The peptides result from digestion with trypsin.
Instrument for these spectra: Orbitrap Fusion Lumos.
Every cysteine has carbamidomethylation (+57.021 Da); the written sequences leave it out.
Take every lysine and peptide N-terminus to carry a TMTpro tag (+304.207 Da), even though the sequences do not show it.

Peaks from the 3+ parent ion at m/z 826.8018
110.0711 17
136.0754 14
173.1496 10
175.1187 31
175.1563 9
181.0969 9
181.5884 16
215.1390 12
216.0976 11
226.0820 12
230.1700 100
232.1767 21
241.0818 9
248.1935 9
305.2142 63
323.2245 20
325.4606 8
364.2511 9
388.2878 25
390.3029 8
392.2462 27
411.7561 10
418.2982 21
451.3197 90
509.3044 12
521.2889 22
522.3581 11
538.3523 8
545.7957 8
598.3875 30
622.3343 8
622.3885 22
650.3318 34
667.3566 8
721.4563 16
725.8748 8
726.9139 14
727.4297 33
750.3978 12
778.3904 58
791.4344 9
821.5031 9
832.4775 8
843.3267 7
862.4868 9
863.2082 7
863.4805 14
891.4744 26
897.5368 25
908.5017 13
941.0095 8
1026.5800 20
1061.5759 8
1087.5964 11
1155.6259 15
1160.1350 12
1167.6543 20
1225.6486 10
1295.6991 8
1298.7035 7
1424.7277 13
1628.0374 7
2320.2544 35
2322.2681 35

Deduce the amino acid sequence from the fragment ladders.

Given a precursor m/z of 826.8018 and a charge of 3+, the neutral mass equals 2477.384 Da.

y series, reading in from the C-terminus, initial value water plus a proton (19.018):
y1 451.3197: +432.3019 = K(+304.21)
y2 598.3875: +147.0678 = F
y3 727.4297: +129.0422 = E
y5 897.5368: +170.1071 = perhaps A + V, or G + L/I (order unknown)
y6 1026.5800: +129.0432 = E
y7 1155.6259: +129.0459 = E
MH+ exceeds the last y ion by 1322.76, corresponding to unidentified residues

With a proton (1.007) as the starting point, the b ladder from the N-terminus reads:
b1 392.2462: +391.2389 = S with the terminal +304.21
b2 521.2889: +129.0427 = E
b3 650.3318: +129.0429 = E
b4 778.3904: +128.0586 = Q
b5 891.4744: +113.0840 = L/I

Given the precursor mass, the b ion at 891.4744 and the y ion at 1155.6259 break bonds that are 432.30 apart: K(+304.21)

Sequence with mass gaps: SEEQLKEE[gap 170.1071]EFK. Leu and Ile weigh the same, so both are written L.

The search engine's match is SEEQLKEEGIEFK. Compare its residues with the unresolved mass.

Gap 170.1071 -> GI (170.106)
Total: 2477.384 Da calculated, 2477.384 Da from the precursor.

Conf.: secure, 99%
Assigned peaks:
305.21 cleaved tag
364.25 a1
392.25 b1
411.76 y4-H2O++
451.32 y1
521.29 b2
598.39 y2
622.33 a3
650.33 b3
726.91 b7++
727.43 y3
750.40 a4
778.39 b4
791.43 b8++
863.48 a5
891.47 b5
897.54 y5
941.01 b11++
1026.58 y6
1155.63 y7